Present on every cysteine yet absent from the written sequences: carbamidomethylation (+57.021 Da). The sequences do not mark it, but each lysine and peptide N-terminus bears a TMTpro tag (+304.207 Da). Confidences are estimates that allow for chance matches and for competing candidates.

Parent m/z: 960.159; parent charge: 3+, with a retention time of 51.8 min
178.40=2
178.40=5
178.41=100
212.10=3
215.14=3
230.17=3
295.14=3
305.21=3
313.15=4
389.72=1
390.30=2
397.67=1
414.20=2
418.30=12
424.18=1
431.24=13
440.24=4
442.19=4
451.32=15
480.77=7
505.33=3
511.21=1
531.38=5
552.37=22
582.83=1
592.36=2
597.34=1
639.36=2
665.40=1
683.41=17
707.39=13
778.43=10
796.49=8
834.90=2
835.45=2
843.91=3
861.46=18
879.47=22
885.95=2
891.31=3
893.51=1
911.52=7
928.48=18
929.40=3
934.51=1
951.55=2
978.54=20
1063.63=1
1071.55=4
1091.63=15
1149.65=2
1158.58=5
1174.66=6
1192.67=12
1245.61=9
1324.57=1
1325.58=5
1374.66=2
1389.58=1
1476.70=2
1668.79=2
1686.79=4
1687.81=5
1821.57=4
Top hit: LSSDATVLTPNTESSCDLMTK (prob. 0.99)
Mods: only the fixed ones; Monoisotopic mass: 2877.4597 Da; Share of listed intensity explained: 57%; Cleavages seen: 18 of 20; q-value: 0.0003; Neutral mass: 2877.455 Da; Order not fixed by the main ion series: P10-T12
Assignments: 451.32 -> y1 | 552.37 -> y2 | 683.41 -> y3 | 796.49 -> y4 | 911.52 -> y5 | 1071.55 -> y6 | 1158.58 -> y7 | 1245.61 -> y8 | 1374.66 -> y9 | 1686.79 -> y12 | 843.91 -> y12++ | 418.30 -> b1 | 505.33 -> b2 | 592.36 -> b3 | 707.39 -> b4 | 778.43 -> b5 | 879.47 -> b6 | 978.54 -> b7 | 1091.63 -> b8 | 1192.67 -> b9 | 665.40 -> y3-H2O | 893.51 -> y5-H2O | 1668.79 -> y12-H2O | 834.90 -> y12-H2O++ | 861.46 -> b6-H2O | 1174.66 -> b9-H2O | 390.30 -> a1 | 1063.63 -> a8 | 212.10 -> int(PN) | 215.14 -> int(LT) | 295.14 -> int(TPN-H2O) | 313.15 -> int(TPN) | 414.20 -> int(TPNT) | 442.19 -> int(PNTE) | 305.21 -> intact tag | 1687.81 -> y12 M+1

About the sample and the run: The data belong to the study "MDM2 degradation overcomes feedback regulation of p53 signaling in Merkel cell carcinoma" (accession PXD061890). The sample material stems from Homo sapiens. Protein cleavage by trypsin. Instrument: Orbitrap Fusion Lumos (fragmentation by HCD).